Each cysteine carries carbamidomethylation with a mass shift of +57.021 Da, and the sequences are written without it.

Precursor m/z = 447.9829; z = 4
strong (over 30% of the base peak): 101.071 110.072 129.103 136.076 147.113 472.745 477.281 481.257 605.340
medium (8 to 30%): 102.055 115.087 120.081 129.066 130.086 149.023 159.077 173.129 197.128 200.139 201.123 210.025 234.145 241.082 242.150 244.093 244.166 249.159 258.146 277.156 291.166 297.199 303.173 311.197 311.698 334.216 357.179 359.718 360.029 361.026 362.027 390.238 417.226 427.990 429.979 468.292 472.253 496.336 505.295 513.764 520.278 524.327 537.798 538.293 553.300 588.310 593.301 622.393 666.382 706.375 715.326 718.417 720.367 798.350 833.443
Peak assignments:
- y1, 147.113
- y2, 234.145
- y4, 477.281
- y5, 605.340
- y5(2+), 303.173
- y6, 718.417
- y6(2+), 359.718
- y7, 833.443
- y7(2+), 417.226
- y8(2+), 481.257
- y9(2+), 537.798
- b2, 200.139
- b6, 715.326
- y1-H2O, 129.103
- y1-NH3, 130.086
- y5-NH3, 588.310
- y8-H2O(2+), 472.253
- y8-NH3(2+), 472.745
- internal LQD, 357.179
- imm(Q), 101.071
- imm(E), 102.055
Interpretation: AKEEQELQDIQSRSK (prob. 0.99)
Formula: C73H125N23O29 | Theoretical neutral mass: 1787.9014 Da | Cleavages seen: 9 of 14 | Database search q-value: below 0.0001 | Taxon: Homo sapiens | Measured neutral mass: 1787.902 Da

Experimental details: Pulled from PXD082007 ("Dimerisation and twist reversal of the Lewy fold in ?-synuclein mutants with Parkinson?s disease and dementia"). The sample analysed here came from Homo sapiens. The sample: material: brain; extract: sarkosyl-insoluble fraction; clinical group: Parkinson's disease; method: label-free LC-MS/MS, Q Exactive Plus. The proteins underwent trypsin digestion. Note that fragmentation was by HCD.